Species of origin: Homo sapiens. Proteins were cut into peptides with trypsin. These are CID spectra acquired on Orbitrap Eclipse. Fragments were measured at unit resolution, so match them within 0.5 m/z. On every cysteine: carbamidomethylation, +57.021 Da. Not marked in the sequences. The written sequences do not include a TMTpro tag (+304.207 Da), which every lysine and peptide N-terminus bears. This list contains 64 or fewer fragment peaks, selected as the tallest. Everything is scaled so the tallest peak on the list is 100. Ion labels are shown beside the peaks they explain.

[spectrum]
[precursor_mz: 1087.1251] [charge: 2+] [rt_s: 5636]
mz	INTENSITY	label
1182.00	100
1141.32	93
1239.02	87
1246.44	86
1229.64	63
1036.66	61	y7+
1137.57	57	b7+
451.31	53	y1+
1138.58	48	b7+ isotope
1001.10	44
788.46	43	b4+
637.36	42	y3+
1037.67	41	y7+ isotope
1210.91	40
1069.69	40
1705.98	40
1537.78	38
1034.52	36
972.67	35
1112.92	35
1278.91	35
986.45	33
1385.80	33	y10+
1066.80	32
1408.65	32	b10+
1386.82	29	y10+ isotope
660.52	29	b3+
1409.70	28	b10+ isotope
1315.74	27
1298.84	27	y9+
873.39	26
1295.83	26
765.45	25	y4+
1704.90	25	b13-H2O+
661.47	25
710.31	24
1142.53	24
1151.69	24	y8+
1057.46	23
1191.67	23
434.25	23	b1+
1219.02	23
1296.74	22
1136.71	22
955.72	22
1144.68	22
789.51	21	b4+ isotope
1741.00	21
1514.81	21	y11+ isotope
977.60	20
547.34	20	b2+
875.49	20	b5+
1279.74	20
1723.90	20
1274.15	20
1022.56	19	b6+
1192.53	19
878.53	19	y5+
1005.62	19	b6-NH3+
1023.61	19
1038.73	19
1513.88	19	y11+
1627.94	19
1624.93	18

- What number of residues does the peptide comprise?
  It has 14 residues.

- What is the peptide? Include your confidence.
  ELLQSFDSALQSVK (confident, 99%)

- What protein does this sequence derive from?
  E3 SUMO-protein ligase RanBP2 (RANBP2, P49792), residues 257 to 270.

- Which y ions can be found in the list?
  y1, y3, y4, y5, y7, y8, y9, y10 and y11.